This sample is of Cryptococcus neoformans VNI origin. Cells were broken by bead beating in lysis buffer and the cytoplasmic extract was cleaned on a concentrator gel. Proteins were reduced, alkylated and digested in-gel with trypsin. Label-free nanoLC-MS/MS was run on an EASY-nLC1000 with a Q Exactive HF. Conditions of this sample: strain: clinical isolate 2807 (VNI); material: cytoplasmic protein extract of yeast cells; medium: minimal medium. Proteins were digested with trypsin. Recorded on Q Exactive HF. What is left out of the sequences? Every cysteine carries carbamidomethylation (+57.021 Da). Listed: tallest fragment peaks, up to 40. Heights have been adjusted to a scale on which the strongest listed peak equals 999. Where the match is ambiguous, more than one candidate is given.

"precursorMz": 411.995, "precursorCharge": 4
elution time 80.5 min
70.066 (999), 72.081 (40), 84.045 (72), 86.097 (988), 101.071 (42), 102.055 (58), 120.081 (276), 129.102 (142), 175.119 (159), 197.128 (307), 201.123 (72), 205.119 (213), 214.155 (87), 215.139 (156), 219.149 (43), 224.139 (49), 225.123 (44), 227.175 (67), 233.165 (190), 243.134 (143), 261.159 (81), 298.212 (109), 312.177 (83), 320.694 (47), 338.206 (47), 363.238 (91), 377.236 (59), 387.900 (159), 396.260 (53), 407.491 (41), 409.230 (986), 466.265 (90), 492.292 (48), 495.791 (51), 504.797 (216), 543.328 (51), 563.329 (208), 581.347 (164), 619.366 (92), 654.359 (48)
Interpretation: QLLEPGLKFPLPHR (high)
Molecular formula: C78H125N21O18
Share of listed intensity explained: 78%
Bond coverage: 5 of 13
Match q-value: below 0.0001
Source protein: 60S ribosomal protein L20 (CNAG_04726, J9VTC1)
Protein positions: 142-155
Taxon: Cryptococcus neoformans
Precursor neutral mass: 1643.951 Da
Order not fixed by the main ion series: Q1-E4, P5-F9, P10-L11
Matched peaks:
70.066 immonium P
86.097 immonium L/I
409.230 y3
120.081 immonium F
504.797 b9-H2O^2+
205.119 y3^2+
581.347 y10^2+
175.119 y1
387.900 y10^3+
215.139 int LE-CO
243.134 int LE
619.366 y5
466.265 b4-H2O
214.155 a2
312.177 y2
84.045 immonium E-H2O
227.175 int LL
102.055 immonium E
396.260 int PGLK
543.328 int PGLKF
224.139 b2-H2O
338.206 b3-NH3
225.123 b2-NH3
101.071 a1
407.491 precursor-H2O^4+